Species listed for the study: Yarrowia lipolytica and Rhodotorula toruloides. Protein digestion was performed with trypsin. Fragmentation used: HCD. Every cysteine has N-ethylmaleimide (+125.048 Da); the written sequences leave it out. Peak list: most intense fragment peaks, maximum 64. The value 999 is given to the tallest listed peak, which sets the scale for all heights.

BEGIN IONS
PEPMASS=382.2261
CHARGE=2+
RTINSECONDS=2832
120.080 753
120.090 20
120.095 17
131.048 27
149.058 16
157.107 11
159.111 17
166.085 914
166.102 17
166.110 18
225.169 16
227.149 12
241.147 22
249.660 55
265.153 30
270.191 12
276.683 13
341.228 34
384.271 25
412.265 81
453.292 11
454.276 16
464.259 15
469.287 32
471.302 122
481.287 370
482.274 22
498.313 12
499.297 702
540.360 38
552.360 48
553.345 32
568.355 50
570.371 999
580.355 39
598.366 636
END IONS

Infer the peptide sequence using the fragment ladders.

The uncharged mass of the precursor at m/z 382.2261 (2+) is 762.438 Da.

b ladder as read from the N-terminus, with a proton (1.007) as the base:
b2 270.191: +269.184 = a gap that could be L/I + R
b3 341.228: +71.037 = A
b4 412.265: +71.037 = A
b5 499.297: +87.032 = S
b6 598.366: +99.069 = V
From the last b ion to the whole peptide (MH+ - H2O): 147.07 = F

Putting the steps together: (269.184 Da)AASVF. This is not a full sequence.

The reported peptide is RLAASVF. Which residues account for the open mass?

The gap of 269.184 is RL, calculated 269.185.
Peptide mass: 762.439 Da (calculated).

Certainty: confident
Assignments: 120.080 (Imm-F); 166.085 (y1); 241.147 (b5-18^2+); 265.153 (y2); 270.191 (b2); 341.228 (b3); 384.271 (a4); 412.265 (b4); 471.302 (a5); 481.287 (b5-18); 482.274 (b5-17); 499.297 (b5); 570.371 (a6); 580.355 (b6-18); 598.366 (b6)